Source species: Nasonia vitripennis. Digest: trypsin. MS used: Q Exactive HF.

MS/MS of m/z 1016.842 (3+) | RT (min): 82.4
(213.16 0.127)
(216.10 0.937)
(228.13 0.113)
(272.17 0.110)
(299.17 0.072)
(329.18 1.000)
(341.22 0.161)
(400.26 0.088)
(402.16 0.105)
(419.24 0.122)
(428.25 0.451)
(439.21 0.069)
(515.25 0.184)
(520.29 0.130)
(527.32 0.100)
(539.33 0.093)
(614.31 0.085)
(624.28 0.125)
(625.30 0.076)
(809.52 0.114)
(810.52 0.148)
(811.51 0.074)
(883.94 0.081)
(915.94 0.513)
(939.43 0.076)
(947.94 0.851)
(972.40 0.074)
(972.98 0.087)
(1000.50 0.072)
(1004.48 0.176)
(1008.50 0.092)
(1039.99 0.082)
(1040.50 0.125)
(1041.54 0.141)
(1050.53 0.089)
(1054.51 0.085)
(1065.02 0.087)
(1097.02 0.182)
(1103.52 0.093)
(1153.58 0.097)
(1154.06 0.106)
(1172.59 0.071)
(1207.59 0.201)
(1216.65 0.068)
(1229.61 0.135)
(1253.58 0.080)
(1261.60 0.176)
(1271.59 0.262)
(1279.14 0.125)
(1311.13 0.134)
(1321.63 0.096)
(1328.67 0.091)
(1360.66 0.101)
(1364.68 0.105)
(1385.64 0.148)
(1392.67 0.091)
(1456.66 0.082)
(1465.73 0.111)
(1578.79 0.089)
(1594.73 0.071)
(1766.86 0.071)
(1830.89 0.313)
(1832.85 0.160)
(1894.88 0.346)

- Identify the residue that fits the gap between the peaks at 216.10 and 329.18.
  The distance between the peaks is 113.08, which fits the residue mass of leucine or isoleucine (L/I), 113.08.

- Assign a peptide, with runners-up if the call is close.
  SQLVVDTLNAIPGFHANPAM(ox)GAM(ox)YVFPR (very strong)

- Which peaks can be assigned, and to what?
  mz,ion
213.16,int LV
216.10,b2
228.13,int LN
272.17,y2
299.17,int LNA
329.18,b3
341.22,int QLV
419.24,y3
428.25,b4
439.21,int PGFH
527.32,b5
915.94,y17-CH4SO^2+
939.43,y8-NH3
947.94,y17^2+
1004.48,y18^2+
1039.99,y19^2+
1040.50,y19^2+ M+1
1041.54,b10
1065.02,y20-CH4SO^2+
1097.02,y20^2+
1153.58,y21^2+
1207.59,y11-CH4SO
1261.60,y23^2+
1271.59,y11
1279.14,y24-CH4SO^2+
1311.13,y24^2+
1321.63,y12-CH4SO
1328.67,y25-CH4SO^2+
1360.66,y25^2+
1385.64,y12
1392.67,y13-CH4SO
1456.66,y13
1894.88,y17

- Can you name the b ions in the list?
  b2, b3, b4, b5 and b10.

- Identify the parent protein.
  alanine transaminase (A0A7M7GC84), residues 449 to 476.

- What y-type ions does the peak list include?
  y2, y3, y11, y12, y13, y17, y18, y19, y20, y21, y23, y24 and y25.

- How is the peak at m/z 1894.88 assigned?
  m/z 1894.88 represents y17, namely the last 17 residues (PGFHANPAMGAMYVFPR), charge 1+.